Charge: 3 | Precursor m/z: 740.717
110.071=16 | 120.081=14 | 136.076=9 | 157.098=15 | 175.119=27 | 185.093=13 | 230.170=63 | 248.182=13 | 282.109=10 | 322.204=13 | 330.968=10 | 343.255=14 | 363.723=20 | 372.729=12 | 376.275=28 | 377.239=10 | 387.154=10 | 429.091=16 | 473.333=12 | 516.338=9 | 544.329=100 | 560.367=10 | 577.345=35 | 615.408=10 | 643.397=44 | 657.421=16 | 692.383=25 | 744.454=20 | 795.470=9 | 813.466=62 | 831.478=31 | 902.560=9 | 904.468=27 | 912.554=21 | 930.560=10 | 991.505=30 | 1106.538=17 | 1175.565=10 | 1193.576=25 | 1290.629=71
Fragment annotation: 175.119 [y1]; 577.345 [y5]; 544.329 [b4]; 643.397 [b5]; 831.478 [b7]; 813.466 [b7-H2O]; 516.338 [a4]; 157.098 [internal-GV]; 185.093 [internal-PS]; 387.154 [internal-PSDS]; 120.081 [Imm-F]; 230.170 [whole tag]
Rank 1: [+229.1629]-GTGVVTSVPSDSPDDFAALR (90%)
Modifications: a TMT 6/10/11-plex tag on the N-terminus
Molecular formula: C93[13C]4H155N24[15N]O34
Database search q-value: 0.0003
Neutral mass: 2219.129 Da
Stretches of unproven order: G1-V4, T6-S7, V8-D15, F16-L19

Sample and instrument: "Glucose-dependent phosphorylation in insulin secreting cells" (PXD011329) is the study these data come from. The specimen is from Rattus norvegicus. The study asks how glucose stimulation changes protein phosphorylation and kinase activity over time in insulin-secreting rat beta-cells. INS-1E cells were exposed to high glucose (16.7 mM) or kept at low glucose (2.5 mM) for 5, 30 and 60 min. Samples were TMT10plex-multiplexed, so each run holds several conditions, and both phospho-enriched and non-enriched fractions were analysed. Recorded for this sample: strain: INS-1E; material: cell lysate; medium: Krebs-Ringer bicarbonate HEPES buffer; multiplexed conditions: high glucose 16.7 mM and low glucose 2.5 mM at 5, 30 and 60 min. Digestion: trypsin. The mass spectrometer was LTQ Orbitrap Elite.